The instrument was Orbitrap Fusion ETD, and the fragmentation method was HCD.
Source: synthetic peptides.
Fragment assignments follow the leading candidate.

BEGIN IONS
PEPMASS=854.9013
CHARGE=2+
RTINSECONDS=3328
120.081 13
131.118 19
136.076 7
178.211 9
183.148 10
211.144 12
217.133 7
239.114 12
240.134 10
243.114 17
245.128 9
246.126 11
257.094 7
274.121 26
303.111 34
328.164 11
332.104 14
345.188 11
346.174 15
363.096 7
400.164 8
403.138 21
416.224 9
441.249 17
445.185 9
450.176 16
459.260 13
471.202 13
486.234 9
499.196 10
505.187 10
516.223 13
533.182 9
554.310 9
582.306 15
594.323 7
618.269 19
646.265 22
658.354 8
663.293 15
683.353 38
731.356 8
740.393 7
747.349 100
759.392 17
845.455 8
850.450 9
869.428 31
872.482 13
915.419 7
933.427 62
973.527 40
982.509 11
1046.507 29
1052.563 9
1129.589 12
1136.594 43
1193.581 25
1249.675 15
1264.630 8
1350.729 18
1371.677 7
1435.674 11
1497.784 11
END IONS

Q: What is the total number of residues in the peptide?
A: The peptide is 14 residues long.

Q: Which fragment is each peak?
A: 303.111 is y2 | 450.176 is y3 | 747.349 is y6 | 933.427 is y7 | 1046.507 is y8 | 1193.581 is y9 | 1435.674 is y12 | 274.121 is b2 | 445.185 is b4 | 516.223 is b5 | 663.293 is b6 | 239.114 is y2-CH4SO | 683.353 is y6-CH4SO | 869.428 is y7-CH4SO | 915.419 is y7-H2O | 982.509 is y8-CH4SO | 1129.589 is y9-CH4SO | 1371.677 is y12-CH4SO | 499.196 is b5-NH3 | 646.265 is b6-NH3 | 246.126 is a2 | 332.104 is C[+57.0215]GN internal | 403.138 is C[+57.0215]GNA internal | 582.306 is PSLFH internal | 120.081 is immonium F

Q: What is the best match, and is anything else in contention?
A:
#1 LC[+57.0215]GNAFIWPSLFHM[+15.9949]	99%